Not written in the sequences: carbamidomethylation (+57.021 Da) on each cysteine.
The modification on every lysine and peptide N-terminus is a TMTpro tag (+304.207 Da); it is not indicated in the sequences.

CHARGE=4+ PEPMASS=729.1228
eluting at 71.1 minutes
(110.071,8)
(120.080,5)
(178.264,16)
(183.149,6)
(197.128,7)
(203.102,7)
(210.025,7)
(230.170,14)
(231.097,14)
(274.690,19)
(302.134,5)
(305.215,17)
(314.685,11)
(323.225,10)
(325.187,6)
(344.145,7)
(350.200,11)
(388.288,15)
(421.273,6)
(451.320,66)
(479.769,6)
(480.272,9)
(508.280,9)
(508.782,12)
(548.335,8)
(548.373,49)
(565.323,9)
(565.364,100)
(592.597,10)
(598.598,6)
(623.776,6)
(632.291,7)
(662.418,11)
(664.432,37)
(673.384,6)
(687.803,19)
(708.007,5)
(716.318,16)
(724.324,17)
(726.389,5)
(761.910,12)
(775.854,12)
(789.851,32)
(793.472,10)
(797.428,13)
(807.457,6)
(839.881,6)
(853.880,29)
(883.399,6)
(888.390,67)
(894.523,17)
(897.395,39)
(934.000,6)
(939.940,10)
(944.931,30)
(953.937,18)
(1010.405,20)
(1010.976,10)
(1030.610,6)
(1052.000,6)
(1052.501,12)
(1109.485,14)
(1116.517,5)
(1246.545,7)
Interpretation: CSGN[Deamidated]GGGDVHQGFQSLLTEVNK (prob. 0.95)
Modified residues: deamidation on N4
Mass error: +1.3 ppm
Cleavages seen: 14 of 21
Precursor neutral mass: 2912.462 Da
Stretches of unproven order: C1-N4, G5-V9
Peaks accounted for: Imm-H 110.071 | Imm-F 120.080 | internal-TE-CO 203.102 | internal-TE 231.097 | tag ion 305.215 | y_1 451.320 | y_2-NH3 548.335 | y_2 565.364 | b_10++ 623.776 | y_3 664.432 | b_11++ 687.803 | b_12++ 716.318 | b_4 724.324 | b_13++ 789.851 | y_4 793.472 | b_14++ 853.880 | b_15-H2O++ 888.390 | y_5 894.523 | b_15++ 897.395 | b_16-H2O++ 944.931 | b_16++ 953.937 | b_18-H2O++ 1052.000 | b_18-H2O++ M+1 1052.501 | b_9 1109.485 | b_19-H2O++ 1116.517 | b_10 1246.545

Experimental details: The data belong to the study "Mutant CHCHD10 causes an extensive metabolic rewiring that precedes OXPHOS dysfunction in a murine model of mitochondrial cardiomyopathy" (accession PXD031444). This sample is of Mus musculus origin. Sample conditions: material: heart. The proteins underwent trypsin digestion. Fragmentation was carried out by HCD, with Orbitrap Fusion Lumos as the instrument.